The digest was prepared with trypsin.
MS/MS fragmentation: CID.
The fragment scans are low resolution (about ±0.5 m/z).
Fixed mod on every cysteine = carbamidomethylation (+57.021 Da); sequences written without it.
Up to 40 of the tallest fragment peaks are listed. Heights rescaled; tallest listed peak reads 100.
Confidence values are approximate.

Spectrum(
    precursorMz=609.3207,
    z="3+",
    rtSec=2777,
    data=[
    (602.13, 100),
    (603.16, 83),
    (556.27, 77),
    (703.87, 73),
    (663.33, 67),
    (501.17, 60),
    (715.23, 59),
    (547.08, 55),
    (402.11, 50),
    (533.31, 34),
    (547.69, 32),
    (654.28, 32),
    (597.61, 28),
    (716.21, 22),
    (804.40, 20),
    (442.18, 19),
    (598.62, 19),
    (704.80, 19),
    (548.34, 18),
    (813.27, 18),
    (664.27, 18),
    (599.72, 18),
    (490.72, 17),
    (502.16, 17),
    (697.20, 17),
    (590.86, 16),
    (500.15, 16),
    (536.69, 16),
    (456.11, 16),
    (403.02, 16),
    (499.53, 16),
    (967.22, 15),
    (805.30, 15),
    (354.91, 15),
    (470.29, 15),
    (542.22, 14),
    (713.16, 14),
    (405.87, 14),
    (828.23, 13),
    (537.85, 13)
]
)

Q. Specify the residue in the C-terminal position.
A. Lysine, written K.

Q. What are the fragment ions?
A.
402.11	y_4
403.02	y_4 M+1
456.11	b_8^2
490.72	b_9-H2O^2
499.53	b_9^2
501.17	y_5
502.16	y_5 M+1
547.08	b_10-H2O^2
556.27	b_10^2
602.13	y_6
654.28	b_12-H2O^2
663.33	b_12^2
703.87	b_13-H2O^2
713.16	b_13^2
715.23	y_7
716.21	y_7 M+1
813.27	y_15^2
828.23	y_8

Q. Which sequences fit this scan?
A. SLCAEHNVSLLTVPSAK
Match confidence: strong
Alternative assignments: ALCSEHNVSLLTVPSAK - very weak
More than one peptide fits the precursor and some of the fragments.

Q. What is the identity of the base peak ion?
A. m/z 602.13, ion y_6, the last 6 residues (TVPSAK), charge 1+.

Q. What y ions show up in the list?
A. y4, y5, y6, y7, y8 and y15.

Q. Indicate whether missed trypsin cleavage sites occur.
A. No missed sites.

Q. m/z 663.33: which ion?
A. Ion b_12^2 is the peak at m/z 663.33: the first 12 residues (SLCAEHNVSLLT), charge 2+.